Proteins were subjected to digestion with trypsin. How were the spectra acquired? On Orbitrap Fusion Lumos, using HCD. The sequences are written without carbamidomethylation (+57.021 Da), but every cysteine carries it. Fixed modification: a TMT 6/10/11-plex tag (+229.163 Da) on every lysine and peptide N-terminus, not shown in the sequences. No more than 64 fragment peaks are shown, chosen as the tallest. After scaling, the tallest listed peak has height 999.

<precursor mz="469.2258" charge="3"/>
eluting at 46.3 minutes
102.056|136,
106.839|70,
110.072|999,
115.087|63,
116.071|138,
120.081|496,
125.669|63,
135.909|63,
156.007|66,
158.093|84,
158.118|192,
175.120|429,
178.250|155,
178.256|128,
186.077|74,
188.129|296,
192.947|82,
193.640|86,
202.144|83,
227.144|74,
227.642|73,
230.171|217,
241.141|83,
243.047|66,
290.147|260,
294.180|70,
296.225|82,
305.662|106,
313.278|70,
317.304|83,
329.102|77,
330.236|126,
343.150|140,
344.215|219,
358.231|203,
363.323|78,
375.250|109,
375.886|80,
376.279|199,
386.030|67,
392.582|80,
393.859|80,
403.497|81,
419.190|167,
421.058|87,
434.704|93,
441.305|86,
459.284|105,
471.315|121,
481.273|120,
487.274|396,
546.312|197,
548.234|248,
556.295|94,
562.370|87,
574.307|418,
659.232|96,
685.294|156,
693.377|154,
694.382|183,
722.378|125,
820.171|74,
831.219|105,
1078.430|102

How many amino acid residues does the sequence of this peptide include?
It has 10 residues.

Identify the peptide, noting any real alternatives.
GAESFHEQ(deam)DR
Confidence in the match: 0.99

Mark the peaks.
- 175.120: y1+
- 290.147: y2+
- 419.190: y3+
- 548.234: y4+
- 685.294: y5+
- 343.150: y5++
- 358.231: b2+
- 487.274: b3+
- 574.307: b4+
- 158.093: y1-NH3+
- 556.295: b4-H2O+
- 330.236: a2+
- 546.312: a4+
- 102.056: immonium E
- 110.072: immonium H
- 120.081: immonium F
- 230.171: intact tag

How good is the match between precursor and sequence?
Taking 469.2230 as the calculated m/z, the error equals +5.9 ppm.